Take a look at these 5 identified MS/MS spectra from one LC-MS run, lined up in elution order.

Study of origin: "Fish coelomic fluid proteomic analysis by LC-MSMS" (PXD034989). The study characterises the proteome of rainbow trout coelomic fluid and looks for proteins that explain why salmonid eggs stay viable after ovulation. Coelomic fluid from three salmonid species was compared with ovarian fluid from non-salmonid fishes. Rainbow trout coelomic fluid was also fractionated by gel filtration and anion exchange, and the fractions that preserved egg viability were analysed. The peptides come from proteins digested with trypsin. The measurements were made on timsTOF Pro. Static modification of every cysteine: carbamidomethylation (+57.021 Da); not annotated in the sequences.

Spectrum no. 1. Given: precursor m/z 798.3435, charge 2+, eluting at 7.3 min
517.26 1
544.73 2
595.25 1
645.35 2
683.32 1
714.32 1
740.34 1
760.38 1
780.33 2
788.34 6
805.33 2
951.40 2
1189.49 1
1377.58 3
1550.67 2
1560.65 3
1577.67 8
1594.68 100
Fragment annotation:
  951.40 y8
  544.73 y9^2 +H
  1189.49 y10 +T
  595.25 y10^2
  1377.58 y12 +TS
  805.33 b7
ID: FATSTHCNSDQTAR
Match probability: 90%
Not ruled out: none close
Calculated mass: 1594.6794 Da

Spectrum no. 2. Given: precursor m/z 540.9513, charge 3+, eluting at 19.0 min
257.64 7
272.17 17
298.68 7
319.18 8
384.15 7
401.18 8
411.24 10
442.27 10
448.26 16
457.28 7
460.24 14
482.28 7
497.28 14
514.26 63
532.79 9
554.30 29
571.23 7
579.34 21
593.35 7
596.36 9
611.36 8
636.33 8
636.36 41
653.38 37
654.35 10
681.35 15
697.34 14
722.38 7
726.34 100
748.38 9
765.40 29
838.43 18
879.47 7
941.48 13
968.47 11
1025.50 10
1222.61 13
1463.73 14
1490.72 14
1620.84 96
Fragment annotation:
  272.17 y2 +PR
  596.36 y5 +PAR
  298.68 y5^2
  653.38 y6 +G
  448.26 y8^2 +IE
  554.30 y10^2 +PD
  1222.61 y11 +D
  460.24 y12^3 +R
  514.26 b4
  257.64 b4^2
  726.34 b6 +PD
  968.47 b8 +IE
  1025.50 b9 +G
  411.24 y3-NH3
  482.28 y4-NH3
  579.34 y5-NH3
  636.36 y6-NH3
  765.40 y7-NH3
  681.35 y12-NH3^2
  1490.72 y13-NH3
  1620.84 precursor
  401.18 internal-ERD
ID: IERDPDIEGPARPR
Match probability: 90%
Not ruled out: none close
Calculated mass: 1619.8380 Da
From protein: Complement factor H-like isoform X1 (LOC113064969, A0A6P6M5B8)

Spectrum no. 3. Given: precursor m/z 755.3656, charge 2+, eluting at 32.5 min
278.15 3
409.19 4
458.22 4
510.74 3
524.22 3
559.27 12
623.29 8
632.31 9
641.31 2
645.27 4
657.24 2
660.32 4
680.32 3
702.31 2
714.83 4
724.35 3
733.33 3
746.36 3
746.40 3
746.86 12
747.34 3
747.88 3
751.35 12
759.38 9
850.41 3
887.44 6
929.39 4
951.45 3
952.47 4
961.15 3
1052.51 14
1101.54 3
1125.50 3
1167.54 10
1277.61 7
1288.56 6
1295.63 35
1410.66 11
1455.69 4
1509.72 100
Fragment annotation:
  278.15 y2 +MK
  409.19 y3 +M
  524.22 y4 +D
  623.29 y5 +V
  751.35 y6 +Q
  850.41 y7 +V
  951.45 y8 +T
  1052.51 y9 +T
  1167.54 y10 +D
  1295.63 y11 +K
  1410.66 y12 +D
  458.22 b4
  559.27 b5 +T
  660.32 b6 +T
  759.38 b7 +V
  887.44 b8 +Q
  1101.54 b10 +VD
  733.33 y6-H2O
  1277.61 y11-H2O
  746.36 precursor-H2O^2
  746.86 precursor-NH3^2
  1509.72 precursor
ID: VDKDTTVQVDMMK
Match probability: 99%
Not ruled out: none close
Calculated mass: 1508.7215 Da

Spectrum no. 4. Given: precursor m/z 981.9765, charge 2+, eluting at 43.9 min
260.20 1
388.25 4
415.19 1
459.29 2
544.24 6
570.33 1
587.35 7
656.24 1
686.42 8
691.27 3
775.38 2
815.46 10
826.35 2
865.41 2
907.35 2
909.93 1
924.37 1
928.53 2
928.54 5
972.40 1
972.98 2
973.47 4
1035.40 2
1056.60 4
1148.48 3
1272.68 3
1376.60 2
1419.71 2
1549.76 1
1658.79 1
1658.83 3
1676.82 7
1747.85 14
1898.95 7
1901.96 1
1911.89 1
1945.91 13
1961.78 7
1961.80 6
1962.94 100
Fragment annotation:
  260.20 y2 +LK
  388.25 y4 +GA
  459.29 y5 +A
  587.35 y6 +Q
  686.42 y7 +V
  815.46 y8 +E
  928.54 y9 +L
  1056.60 y10 +Q
  1272.68 y12 +SE
  1419.71 y13 +M[+15.9949]
  1676.82 y15 +QE
  1747.85 y16 +A
  415.19 b4
  544.24 b5 +E
  691.27 b6 +M[+15.9949]
  907.35 b8 +SE
  1035.40 b9 +Q
  1148.48 b10 +L
  1376.60 b12 +EV
  570.33 y6-NH3
  1658.79 y15-H2O
  972.98 precursor-H2O^2
  1962.94 precursor
  973.47 precursor-H2O^2 13C
ID: SQAQEM[+15.9949]SEQLEVQAGALK
Match probability: 99%
Not ruled out: none close
Calculated mass: 1961.9364 Da
From protein: Apolipoprotein E (LOC113059713, H2DFI4)

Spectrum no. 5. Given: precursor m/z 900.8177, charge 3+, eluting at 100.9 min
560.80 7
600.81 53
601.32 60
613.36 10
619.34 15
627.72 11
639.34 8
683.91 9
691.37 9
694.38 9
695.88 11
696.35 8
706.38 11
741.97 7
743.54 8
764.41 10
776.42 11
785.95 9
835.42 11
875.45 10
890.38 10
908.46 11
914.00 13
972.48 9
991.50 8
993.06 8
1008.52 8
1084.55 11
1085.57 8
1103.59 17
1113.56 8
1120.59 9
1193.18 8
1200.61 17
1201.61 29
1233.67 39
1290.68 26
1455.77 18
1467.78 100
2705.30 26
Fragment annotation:
  613.36 y5
  875.45 y7 +FD
  1200.61 y10 +PDL
  600.81 y10^2
  1467.78 y13 +GPL
  619.34 b6
  1120.59 b11
  1233.67 b12 +L
  1290.68 b13 +G
  1085.57 y9-H2O
  601.32 y10^2 13C
ID: LLSGFTADTTLLGPLPDLFDPIVER
Match probability: 90%
Not ruled out: none close
Calculated mass: 2699.4422 Da
From protein: Alpha-2-macroglobulin-like (LOC113048781, A0A6P6K2K7)